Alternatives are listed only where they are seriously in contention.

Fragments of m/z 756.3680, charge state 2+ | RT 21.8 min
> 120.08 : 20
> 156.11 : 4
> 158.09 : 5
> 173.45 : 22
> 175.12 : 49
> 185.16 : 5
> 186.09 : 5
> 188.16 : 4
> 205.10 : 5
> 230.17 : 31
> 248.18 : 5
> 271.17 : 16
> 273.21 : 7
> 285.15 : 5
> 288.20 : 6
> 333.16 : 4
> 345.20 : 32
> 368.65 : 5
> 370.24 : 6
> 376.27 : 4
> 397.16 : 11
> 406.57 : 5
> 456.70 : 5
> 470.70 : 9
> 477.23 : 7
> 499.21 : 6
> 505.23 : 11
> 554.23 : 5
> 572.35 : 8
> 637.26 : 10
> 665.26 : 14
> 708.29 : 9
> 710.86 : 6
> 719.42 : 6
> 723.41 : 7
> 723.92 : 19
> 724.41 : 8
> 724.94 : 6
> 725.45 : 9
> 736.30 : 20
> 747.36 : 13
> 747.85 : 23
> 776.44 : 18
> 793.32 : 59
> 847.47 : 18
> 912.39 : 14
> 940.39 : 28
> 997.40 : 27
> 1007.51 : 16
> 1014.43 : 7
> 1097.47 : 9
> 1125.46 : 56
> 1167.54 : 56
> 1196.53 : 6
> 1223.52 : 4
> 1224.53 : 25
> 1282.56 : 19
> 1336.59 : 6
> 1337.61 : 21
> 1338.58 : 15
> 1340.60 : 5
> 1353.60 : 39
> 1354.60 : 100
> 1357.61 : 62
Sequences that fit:
1. [TMT6plex]-DC[Carbamidomethyl]C[Carbamidomethyl]AGFGQVIR	99%
Modified residues: a TMT 6/10/11-plex tag on the N-terminus, carbamidomethylation on C2 and carbamidomethylation on C3
Elemental formula: C60[13C]4H103N18[15N]O19S2
Monoisotopic mass: 1510.7224 Da
Explained intensity: 61%
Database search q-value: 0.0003
Precursor neutral mass: 1510.721 Da
Stretches of unproven order: none
Marked peaks: 120.08: immonium F, 158.09: y1-NH3, 175.12: y1, 186.09: internal-GQ, 205.10: internal-GF, 230.17: intact tag, 271.17: y2-NH3, 285.15: internal-GQV, 288.20: y2, 333.16: internal-FGQ, 345.20: b1, 370.24: y3-NH3, 477.23: a2, 505.23: b2, 572.35: y5, 637.26: a3, 665.26: b3, 719.42: y6, 736.30: b4, 747.36: prec-H2O^2+, 747.85: prec-NH3^2+, 776.44: y7, 793.32: b5, 847.47: y8, 912.39: a6, 940.39: b6, 997.40: b7, 1007.51: y9, 1097.47: a8, 1125.46: b8, 1167.54: y10, 1196.53: a9, 1224.53: b9, 1337.61: b10

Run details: Organism of origin: Arabidopsis thaliana. Sample details: material: seedling. The digesting enzyme was trypsin. MS/MS on Q Exactive, fragmentation by HCD.